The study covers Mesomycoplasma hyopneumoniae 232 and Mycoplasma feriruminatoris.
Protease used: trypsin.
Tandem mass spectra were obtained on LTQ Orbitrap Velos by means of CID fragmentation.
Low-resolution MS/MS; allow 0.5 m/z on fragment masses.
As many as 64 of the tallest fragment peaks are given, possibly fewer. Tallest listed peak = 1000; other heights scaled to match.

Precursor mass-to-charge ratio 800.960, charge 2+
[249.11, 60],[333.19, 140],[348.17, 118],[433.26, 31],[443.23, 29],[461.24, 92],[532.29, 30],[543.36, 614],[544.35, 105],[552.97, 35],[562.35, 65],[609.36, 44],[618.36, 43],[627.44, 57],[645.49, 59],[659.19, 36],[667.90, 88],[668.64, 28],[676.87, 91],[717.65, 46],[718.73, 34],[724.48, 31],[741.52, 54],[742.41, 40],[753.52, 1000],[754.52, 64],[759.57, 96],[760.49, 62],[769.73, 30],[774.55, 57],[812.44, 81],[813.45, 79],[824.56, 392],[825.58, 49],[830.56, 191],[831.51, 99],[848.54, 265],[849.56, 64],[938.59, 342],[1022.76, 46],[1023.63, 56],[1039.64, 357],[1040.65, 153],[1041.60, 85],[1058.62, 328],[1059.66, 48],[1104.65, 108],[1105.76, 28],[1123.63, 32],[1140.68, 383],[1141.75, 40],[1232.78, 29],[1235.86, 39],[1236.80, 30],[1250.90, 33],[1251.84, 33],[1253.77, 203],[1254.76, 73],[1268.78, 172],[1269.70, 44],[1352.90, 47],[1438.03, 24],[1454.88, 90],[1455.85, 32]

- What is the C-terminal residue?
  Lysine, K.

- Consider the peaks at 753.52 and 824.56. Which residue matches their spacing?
  With a residue mass of 71.04, alanine (A) matches the gap of 71.04.

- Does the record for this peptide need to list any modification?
  No, there is none to report.

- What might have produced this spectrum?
  TFVLTTNAPLPLWK, secure

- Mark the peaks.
  249.11 = b(2), 333.19 = y(2), 348.17 = b(3), 433.26 = a(4), 443.23 = b(4)-18, 461.24 = b(4), 543.36 = y(4), 562.35 = b(5), 627.44 = y(11)^2+, 645.49 = b(6)-18, 667.90 = y(12)-18^2+, 676.87 = y(12)^2+, 753.52 = y(6), 754.52 = y(6) iso1, 759.57 = b(7)-18, 824.56 = y(7), 825.58 = y(7) iso1, 830.56 = b(8)-18, 848.54 = b(8), 849.56 = b(8) iso1, 938.59 = y(8), 1039.64 = y(9), 1058.62 = b(10), 1059.66 = b(10) iso1, 1123.63 = y(10)-17, 1140.68 = y(10), 1141.75 = y(10) iso1, 1235.86 = y(11)-18, 1250.90 = b(12)-18, 1251.84 = b(12)-17, 1253.77 = y(11), 1254.76 = y(11) iso1, 1268.78 = b(12), 1269.70 = b(12) iso1, 1352.90 = y(12), 1454.88 = b(13), 1455.85 = b(13) iso1

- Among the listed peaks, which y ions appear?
  y2, y4, y6, y7, y8, y9, y10, y11 and y12.

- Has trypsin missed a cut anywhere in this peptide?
  No, none.

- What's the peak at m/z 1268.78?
  At m/z 1268.78 the ion is b(12), which denotes the first 12 residues (TFVLTTNAPLPL), charge 1+.

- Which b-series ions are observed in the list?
  b2, b3, b4, b5, b8, b10, b12 and b13.